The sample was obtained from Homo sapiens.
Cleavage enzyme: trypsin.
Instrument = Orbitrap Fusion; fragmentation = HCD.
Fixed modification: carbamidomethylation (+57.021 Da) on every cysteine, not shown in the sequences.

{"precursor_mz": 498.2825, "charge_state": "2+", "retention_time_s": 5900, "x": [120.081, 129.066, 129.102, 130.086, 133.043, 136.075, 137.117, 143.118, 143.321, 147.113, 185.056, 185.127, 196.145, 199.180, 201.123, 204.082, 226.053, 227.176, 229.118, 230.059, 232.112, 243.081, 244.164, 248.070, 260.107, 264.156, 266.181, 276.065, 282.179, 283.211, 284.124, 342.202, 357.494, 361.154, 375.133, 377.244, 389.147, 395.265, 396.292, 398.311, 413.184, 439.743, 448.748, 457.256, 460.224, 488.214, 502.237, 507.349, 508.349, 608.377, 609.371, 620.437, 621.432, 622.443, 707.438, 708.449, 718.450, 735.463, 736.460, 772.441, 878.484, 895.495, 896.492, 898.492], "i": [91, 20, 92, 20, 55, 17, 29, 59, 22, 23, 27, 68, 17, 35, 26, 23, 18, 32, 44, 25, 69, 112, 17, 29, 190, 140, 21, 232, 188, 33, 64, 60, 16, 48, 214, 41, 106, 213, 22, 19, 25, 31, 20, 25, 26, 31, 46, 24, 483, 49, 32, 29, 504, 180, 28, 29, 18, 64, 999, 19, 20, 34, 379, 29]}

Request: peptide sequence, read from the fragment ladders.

The precursor at m/z 498.2825, charge 2+, has a neutral mass of 994.550 Da.

Starting from water plus a proton (19.018), the y series reads from the C-terminus:
y1 185.127: +166.109 = R(+10.01)
y2 282.179: +97.052 = P
y3 395.265: +113.086 = L/I
y4 508.349: +113.084 = L/I
y5 621.432: +113.083 = L/I
y6 736.460: +115.028 = D
y7 896.492: +160.032 = C(+57.02)
From: last y ion; to: whole peptide (MH+); difference: 99.07 = V

Take a proton (1.007) as the start and read the b series from the N-terminus:
b2 260.107: +259.100 = a gap that may be C(+57.02) + V, or M + Q (this step gives no order)
b3 375.133: +115.026 = D
b4 488.214: +113.081 = L/I

Spectrum assigned to VCDIILPR[+10.0083] (calc. 994.551 Da). The steps do not tell L from I, so the letters chosen there are not shown by the ladders.

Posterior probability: 99%
Fragment assignments: 185.127 = y1 +R[+10.0083] | 282.179 = y2 +P | 395.265 = y3 +L | 508.349 = y4 +I | 621.432 = y5 +I | 736.460 = y6 +D | 896.492 = y7 +C | 448.748 = y7 2+ | 260.107 = b2 +VC | 375.133 = b3 +D | 488.214 = b4 +I | 718.450 = y6-H2O | 878.484 = y7-H2O | 439.743 = y7-H2O 2+ | 232.112 = a2 | 460.224 = a4 | 199.180 = internal II-CO | 201.123 = internal DI-CO | 227.176 = internal II | 229.118 = internal DI | 248.070 = internal CD-CO | 276.065 = internal CD | 342.202 = internal DII | 389.147 = internal CDI | 502.237 = internal CDII | 133.043 = C(cam) immonium